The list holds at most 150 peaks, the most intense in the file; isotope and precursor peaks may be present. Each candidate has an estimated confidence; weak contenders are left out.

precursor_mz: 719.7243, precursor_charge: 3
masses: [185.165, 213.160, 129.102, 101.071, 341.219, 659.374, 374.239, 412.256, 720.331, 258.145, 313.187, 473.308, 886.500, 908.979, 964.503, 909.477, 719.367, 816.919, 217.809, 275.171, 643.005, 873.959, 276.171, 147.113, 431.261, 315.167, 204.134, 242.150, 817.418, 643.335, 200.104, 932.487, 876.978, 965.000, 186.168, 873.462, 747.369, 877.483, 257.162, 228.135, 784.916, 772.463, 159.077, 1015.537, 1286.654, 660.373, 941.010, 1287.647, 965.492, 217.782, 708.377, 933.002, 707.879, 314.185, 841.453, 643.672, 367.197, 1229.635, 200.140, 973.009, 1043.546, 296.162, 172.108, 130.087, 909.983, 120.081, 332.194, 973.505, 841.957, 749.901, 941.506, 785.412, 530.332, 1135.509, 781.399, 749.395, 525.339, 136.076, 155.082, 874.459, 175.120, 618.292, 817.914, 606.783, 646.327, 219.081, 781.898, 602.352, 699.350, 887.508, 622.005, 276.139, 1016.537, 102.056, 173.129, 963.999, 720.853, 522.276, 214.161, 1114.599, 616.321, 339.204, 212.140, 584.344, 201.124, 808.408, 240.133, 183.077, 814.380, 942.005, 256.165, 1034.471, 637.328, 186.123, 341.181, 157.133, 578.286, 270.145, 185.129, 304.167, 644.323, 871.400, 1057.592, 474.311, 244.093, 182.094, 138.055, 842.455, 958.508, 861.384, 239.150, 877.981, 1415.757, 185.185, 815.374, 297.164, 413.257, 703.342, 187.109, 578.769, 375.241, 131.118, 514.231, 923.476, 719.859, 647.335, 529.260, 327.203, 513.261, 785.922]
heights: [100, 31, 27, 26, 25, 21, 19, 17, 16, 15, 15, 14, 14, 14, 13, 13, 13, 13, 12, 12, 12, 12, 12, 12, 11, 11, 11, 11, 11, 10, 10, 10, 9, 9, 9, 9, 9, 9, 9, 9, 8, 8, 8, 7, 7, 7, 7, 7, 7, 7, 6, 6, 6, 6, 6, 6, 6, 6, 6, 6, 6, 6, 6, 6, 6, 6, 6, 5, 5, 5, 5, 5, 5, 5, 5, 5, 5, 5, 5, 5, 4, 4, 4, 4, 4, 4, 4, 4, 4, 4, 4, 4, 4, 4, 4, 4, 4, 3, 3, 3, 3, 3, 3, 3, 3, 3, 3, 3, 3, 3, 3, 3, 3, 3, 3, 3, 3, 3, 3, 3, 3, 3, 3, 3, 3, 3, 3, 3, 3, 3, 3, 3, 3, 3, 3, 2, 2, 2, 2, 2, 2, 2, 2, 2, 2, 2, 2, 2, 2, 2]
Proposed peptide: VIQALAM[Oxidation]KGDVENIE[Carbamidomethyl]VVQK [likely]
Neutral mass: 2156.151 Da
Assignments:
147.113 y1
275.171 y2
374.239 y3
473.308 y4
659.374 y5
772.463 y6
886.500 y7
1015.537 y8
1114.599 y9
1229.635 y10
1286.654 y11
707.879 y12(2+)
781.399 y13(2+)
816.919 y14(2+)
873.462 y15(2+)
908.979 y16(2+)
973.009 y17(2+)
213.160 b2
341.219 b3
412.256 b4
525.339 b5
1043.546 b10
522.276 b10(2+)
749.901 b14(2+)
129.102 y1-H2O
130.087 y1-NH3
257.162 y2-H2O
258.145 y2-NH3
749.395 y13-CH4SO(2+)
784.916 y14-CH4SO(2+)
808.408 y14-NH3(2+)
876.978 y16-CH4SO(2+)
941.010 y17-CH4SO(2+)
963.999 y17-H2O(2+)
964.503 y17-NH3(2+)
933.002 b17-H2O(2+)
185.165 a2
157.133 internal AL-CO
172.108 internal QA-CO
185.129 internal AL
186.123 internal KG
200.104 internal QA
200.140 internal NI-CO
219.081 internal AM[Oxidation]
228.135 internal NI
242.150 internal IQ
244.093 internal EN
256.165 internal ALA
276.139 internal M[Oxidation]K
313.187 internal IQA
327.203 internal VVQ
101.071 imm(Q)
102.056 imm(E)
186.168 a2 13C
214.161 b2 13C
375.241 y3 13C
413.257 b4 13C
474.311 y4 13C
660.373 y5 13C
708.377 y12(2+) 13C
781.898 y13(2+) 13C
785.412 y14-CH4SO(2+) 13C
817.418 y14(2+) 13C
817.914 y14(2+) 13C2
873.959 y15(2+) 13C
874.459 y15(2+) 13C2
877.483 y16-CH4SO(2+) 13C
877.981 y16-CH4SO(2+) 13C2
887.508 y7 13C
909.477 y16(2+) 13C
909.983 y16(2+) 13C2
941.506 y17-CH4SO(2+) 13C
942.005 y17-CH4SO(2+) 13C2
965.000 y17-NH3(2+) 13C
973.505 y17(2+) 13C
1016.537 y8 13C
1287.647 y11 13C

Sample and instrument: The material is from Homo sapiens. Experimental condition: material: CD4+ T helper cells (TH0 culture); treatment: UV crosslinking; extract: oligo-dT RNA interactome capture eluate, RNase treated. Protein cleavage by trypsin. How were the spectra acquired? On Q Exactive HF, using HCD.